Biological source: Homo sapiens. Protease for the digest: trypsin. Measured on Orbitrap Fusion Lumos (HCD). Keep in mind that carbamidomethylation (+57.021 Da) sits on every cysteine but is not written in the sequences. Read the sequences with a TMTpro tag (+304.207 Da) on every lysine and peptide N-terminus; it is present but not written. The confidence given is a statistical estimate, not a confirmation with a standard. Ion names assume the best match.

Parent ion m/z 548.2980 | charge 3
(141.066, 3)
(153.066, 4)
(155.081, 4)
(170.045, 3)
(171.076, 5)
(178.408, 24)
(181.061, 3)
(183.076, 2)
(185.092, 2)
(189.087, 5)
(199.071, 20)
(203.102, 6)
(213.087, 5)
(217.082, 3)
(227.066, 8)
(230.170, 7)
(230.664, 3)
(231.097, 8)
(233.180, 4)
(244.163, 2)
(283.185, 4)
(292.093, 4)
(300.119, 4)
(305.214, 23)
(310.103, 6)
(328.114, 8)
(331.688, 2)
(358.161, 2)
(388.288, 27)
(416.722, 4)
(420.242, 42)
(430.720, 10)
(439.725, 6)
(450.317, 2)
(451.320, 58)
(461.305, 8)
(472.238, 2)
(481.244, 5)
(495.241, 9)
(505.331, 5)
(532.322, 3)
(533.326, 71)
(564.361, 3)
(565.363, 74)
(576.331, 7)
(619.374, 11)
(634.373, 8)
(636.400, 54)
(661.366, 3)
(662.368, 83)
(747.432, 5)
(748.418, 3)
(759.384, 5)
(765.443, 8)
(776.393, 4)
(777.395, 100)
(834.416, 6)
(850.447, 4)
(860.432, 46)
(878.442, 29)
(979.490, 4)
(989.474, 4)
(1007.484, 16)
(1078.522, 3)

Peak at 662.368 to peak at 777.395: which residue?
The spacing comes out at 115.027. That corresponds to aspartate (D), residue mass 115.027.

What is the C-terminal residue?
K, that is, lysine.

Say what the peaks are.
m/z 451.320: y1
m/z 565.363: y2
m/z 283.185: y2++
m/z 636.400: y3
m/z 765.443: y4
m/z 420.242: b1
m/z 533.326: b2
m/z 662.368: b3
m/z 777.395: b4
m/z 878.442: b5
m/z 1007.484: b6
m/z 1078.522: b7
m/z 619.374: y3-NH3
m/z 747.432: y4-H2O
m/z 748.418: y4-NH3
m/z 759.384: b4-H2O
m/z 860.432: b5-H2O
m/z 989.474: b6-H2O
m/z 505.331: a2
m/z 634.373: a3
m/z 850.447: a5
m/z 979.490: a6
m/z 189.087: int(DT-CO)
m/z 199.071: int(DT-H2O)
m/z 203.102: int(TE-CO)
m/z 213.087: int(TE-H2O)
m/z 217.082: int(DT)
m/z 231.097: int(TE)
m/z 358.161: int(LED)
m/z 305.214: tag ion

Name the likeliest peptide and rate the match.
1) DLEDTEANK	very high, 99%

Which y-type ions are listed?
y1, y2, y3 and y4.